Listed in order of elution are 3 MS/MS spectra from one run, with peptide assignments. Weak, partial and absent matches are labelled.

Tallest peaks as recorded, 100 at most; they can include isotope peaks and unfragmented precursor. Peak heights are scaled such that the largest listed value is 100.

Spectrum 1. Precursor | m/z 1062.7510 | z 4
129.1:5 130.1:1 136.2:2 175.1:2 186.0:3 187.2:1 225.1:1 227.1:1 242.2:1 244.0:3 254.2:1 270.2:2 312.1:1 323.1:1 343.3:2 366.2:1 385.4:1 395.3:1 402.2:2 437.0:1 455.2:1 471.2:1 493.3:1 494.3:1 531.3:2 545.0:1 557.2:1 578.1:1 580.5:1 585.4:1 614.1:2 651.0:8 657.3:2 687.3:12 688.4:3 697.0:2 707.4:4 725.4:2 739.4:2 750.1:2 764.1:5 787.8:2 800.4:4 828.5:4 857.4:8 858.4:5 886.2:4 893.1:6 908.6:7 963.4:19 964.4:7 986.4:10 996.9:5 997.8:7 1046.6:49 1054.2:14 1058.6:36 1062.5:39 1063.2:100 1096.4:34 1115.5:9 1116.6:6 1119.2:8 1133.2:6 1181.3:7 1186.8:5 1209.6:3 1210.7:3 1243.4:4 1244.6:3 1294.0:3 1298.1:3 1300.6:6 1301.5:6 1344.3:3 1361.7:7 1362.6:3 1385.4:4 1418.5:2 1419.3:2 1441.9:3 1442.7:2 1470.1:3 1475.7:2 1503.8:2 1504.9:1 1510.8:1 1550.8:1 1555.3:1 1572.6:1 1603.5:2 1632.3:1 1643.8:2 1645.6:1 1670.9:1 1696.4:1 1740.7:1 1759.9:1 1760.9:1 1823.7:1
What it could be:
1) ISSMNSAHC(diox)EHVEDEGESRYVLTDIIGKEEGIGVENLR (confidence 25%)
2) ISSM(diox)NSAHCEHVEDEGESRYVLTDIIGKEEGIGVENLR (confidence 5%)
Positional isomers that this scan does not fully resolve.
Measured neutral mass: 4246.975 Da
Fragment annotation (first sequence): immonium Y 136.2 | y1 175.1 | y3 402.2 | y4 531.3 | y12++ 651.0 | y6 687.3 | y6 isotope 688.4 | y13++ 707.4 | y14++ 764.1 | b8 828.5 | y8 857.4 | y8 isotope 858.4 | y24+++ 893.1 | b9 963.4 | b9 isotope 964.4 | y9 986.4 | prec-H2O++++ 1058.6 | y10 1115.5 | y10 isotope 1116.6 | y21++ 1181.3 | y31+++ 1186.8 | y12 1300.6 | y12 isotope 1301.5 | b24++ 1361.7 | b14 1572.6

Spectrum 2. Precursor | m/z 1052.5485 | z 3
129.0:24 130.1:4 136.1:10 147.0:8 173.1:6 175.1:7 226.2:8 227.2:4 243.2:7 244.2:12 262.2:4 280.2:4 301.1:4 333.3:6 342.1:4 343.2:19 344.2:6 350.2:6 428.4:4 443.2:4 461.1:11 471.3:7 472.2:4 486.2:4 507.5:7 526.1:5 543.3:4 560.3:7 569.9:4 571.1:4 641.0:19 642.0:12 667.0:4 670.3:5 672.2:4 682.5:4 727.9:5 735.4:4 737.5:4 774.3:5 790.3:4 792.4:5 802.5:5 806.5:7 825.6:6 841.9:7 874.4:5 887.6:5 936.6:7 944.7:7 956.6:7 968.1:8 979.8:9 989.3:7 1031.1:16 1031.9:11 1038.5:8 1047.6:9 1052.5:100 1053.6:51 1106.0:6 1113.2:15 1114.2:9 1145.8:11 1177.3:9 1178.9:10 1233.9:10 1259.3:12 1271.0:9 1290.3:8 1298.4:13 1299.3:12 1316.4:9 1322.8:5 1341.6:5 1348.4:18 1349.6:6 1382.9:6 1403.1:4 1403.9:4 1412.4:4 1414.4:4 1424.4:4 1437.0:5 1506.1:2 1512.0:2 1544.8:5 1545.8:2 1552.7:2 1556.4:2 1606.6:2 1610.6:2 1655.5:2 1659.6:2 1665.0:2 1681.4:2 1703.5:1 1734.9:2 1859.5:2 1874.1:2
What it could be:
1) AFNQVEIKPEM(ox)IGHYLGEFSITYKPVK with an M+1 precursor (confidence 95%)
Modifications: oxidation on M11
Calculated monoisotopic mass: 3153.6209 Da
Measured neutral mass: 3154.624 Da (M+1 peak)
Fragment annotation: y1-H2O 129.0 | immonium Y 136.1 | y1 147.0 | b3 333.3 | y3 343.2 | b4-H2O 443.2 | b4 461.1 | y4 471.3 | b5-NH3 543.3 | b5 560.3 | y17+++ 667.0 | b6-NH3 672.2 | y6 735.4 | b13++ 737.5 | a7 774.3 | b7 802.5 | y14++ 841.9 | b15++ 887.6 | y25+++ 979.8 | y19++ 1113.2 | y20++ 1177.3 | y21++ 1233.9 | y22++ 1298.4 | y13 1544.8 | y13 isotope 1545.8 | b14 1610.6

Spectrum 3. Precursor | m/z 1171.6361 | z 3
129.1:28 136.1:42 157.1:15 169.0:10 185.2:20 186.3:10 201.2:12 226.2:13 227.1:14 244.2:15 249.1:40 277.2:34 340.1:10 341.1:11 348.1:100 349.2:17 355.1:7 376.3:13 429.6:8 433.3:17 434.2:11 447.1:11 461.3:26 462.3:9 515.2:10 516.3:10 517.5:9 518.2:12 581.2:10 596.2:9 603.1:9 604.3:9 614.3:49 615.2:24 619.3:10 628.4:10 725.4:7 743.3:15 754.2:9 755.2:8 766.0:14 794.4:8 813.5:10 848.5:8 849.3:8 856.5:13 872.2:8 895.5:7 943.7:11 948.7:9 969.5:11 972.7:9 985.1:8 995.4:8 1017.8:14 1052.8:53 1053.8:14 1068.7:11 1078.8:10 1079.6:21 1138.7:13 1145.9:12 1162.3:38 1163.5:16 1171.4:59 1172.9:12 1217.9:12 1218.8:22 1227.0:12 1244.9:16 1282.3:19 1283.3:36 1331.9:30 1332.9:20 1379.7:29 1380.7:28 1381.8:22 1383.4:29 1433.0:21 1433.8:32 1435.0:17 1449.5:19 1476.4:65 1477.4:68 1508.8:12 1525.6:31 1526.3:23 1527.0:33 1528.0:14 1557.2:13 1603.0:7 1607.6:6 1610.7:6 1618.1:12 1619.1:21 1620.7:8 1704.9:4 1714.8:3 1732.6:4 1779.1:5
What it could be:
1) YIAIVSTTVETNDPEKEIKPALELLEPIEQK with an M+2 precursor (confidence 99%)
Modifications: none
Calculated monoisotopic mass: 3509.8756 Da
Taxon: Xenopus laevis
Measured neutral mass: 3511.886 Da (M+2 peak)
Fragment annotation: y1-H2O 129.1 | immonium Y 136.1 | a2 249.1 | b2 277.2 | b3 348.1 | b4 461.3 | b4 isotope 462.3 | y5 614.3 | y5 isotope 615.2 | a6 619.3 | y6-H2O 725.4 | y6 743.3 | b8 849.3 | y7 856.5 | y8 969.5 | y27+++ 1017.8 | y18++ 1052.8 | y21++ 1217.9 | y22++ 1282.3 | y23++ 1331.9 | y12 1379.7 | y12 isotope 1380.7 | y25++ 1433.0 | b26++ 1449.5 | y26++ 1476.4 | y27++ 1525.6 | y14-H2O 1603.0 | y29++ 1618.1 | b29++ 1619.1 | y14 1620.7

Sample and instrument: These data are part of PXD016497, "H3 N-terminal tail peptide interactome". Origin (species): Xenopus laevis. Sample details: material: egg extract; extract: biotinylated H3.3 N-terminal tail peptide pull-down, streptavidin beads. Protease: trypsin. Note that the data were acquired on Orbitrap Fusion with HCD fragmentation. Fragment masses are of low resolution, good to about 0.5 m/z.